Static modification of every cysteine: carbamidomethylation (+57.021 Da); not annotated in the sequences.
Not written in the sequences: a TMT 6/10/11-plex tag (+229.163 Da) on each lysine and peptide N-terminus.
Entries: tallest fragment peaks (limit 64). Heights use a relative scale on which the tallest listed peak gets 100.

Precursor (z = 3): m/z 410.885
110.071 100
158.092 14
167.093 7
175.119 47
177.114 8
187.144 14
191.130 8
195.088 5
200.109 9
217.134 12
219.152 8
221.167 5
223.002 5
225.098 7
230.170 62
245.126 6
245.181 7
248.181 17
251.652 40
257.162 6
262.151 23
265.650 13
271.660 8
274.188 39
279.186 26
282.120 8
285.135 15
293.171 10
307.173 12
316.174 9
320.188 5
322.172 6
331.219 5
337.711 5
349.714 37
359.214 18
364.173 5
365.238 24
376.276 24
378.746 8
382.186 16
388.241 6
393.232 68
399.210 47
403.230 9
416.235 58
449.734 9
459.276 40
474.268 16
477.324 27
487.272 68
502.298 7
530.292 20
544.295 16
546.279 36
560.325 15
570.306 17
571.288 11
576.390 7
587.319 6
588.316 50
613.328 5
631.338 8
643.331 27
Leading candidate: EGATPFHSR
Probability: 99%
Formula: C51[13C]4H84N15[15N]O16
Calculated monoisotopic mass: 1229.6356 Da
Explained intensity: 54%
Bonds covered: 8 of 8
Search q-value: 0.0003
Protein match: Sodium- and chloride-dependent taurine transporter (Slc6a6, O35316)
Protein positions: 593-601
Species: Mus musculus
Measured neutral mass: 1229.633 Da
Residues whose order the peaks leave open: none
Marked peaks:
m/z 110.071: imm. H
m/z 158.092: y1-NH3
m/z 175.119: y1
m/z 200.109: y3 2+
m/z 225.098: int HS
m/z 230.170: whole tag
m/z 245.126: y2-NH3
m/z 262.151: y2
m/z 285.135: int FH
m/z 322.172: y5 2+
m/z 331.219: a1
m/z 359.214: b1
m/z 382.186: y3-NH3
m/z 388.241: a2
m/z 399.210: y3
m/z 416.235: b2
m/z 459.276: a3
m/z 487.272: b3
m/z 546.279: y4
m/z 560.325: a4
m/z 570.306: b4-H2O
m/z 588.316: b4
m/z 643.331: y5

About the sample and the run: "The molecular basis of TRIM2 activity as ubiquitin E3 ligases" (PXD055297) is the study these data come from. The study's record names Homo sapiens and Mus musculus. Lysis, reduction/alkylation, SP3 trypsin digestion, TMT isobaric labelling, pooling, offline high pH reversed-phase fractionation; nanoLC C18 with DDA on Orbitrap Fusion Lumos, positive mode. Sample conditions: method: TMT isobaric labelling, high pH reversed-phase fractionation, nanoLC-MS/MS DDA; fraction: fraction 7. Digestion protease: trypsin. Fragmentation type: HCD.